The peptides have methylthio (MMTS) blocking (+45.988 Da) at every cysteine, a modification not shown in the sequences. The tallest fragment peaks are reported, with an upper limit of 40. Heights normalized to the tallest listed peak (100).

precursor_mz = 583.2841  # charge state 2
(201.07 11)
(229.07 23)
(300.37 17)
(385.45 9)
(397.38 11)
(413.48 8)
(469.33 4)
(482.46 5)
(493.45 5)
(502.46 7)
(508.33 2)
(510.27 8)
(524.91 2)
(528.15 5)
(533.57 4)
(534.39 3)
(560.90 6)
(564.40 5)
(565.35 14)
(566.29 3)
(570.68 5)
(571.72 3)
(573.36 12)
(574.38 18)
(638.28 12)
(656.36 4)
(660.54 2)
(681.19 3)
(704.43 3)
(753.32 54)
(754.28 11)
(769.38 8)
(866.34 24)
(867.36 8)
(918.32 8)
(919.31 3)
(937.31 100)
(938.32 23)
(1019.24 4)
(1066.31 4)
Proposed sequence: VEAIDQICTK
Match probability: 99%
Mods: only the fixed ones; Elemental formula: C48H84N12O17S2; Precursor mass error: +1.5 ppm; Cleavages seen: 9 of 9; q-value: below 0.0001; Source protein: Uncharacterized protein (BEMITA_LOCUS1867, A0A9P0C8R1); Residues: 141-150; Neutral mass: 1164.554 Da; Residues the ladder does not order: none
Assignments:
| m/z | ion |
|---|---|
| 937.31 | y8 |
| 753.32 | y6 |
| 866.34 | y7 |
| 938.32 | y8 isotope |
| 229.07 | b2 |
| 574.38 | precursor-H2O^2 |
| 300.37 | b3 |
| 638.28 | y5 |
| 397.38 | y3 |
| 754.28 | y6 isotope |
| 201.07 | a2 |
| 413.48 | b4 |
| 867.36 | y7 isotope |
| 510.27 | y4 or b5-H2O |
| 769.38 | b7 |
| 918.32 | b8 |
| 528.15 | b5 |
| 1066.31 | y9 |
| 656.36 | b6 |
| 1019.24 | b9 |
| 469.33 | y8^2 |

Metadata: Organism(s): Bemisia tabaci. Recorded for this sample: material: whole adult insects; medium: cotton seedlings. The digest was prepared with trypsin. The instrument in this experiment was LTQ Orbitrap Velos. Expect fragment mass errors of up to 0.5 m/z.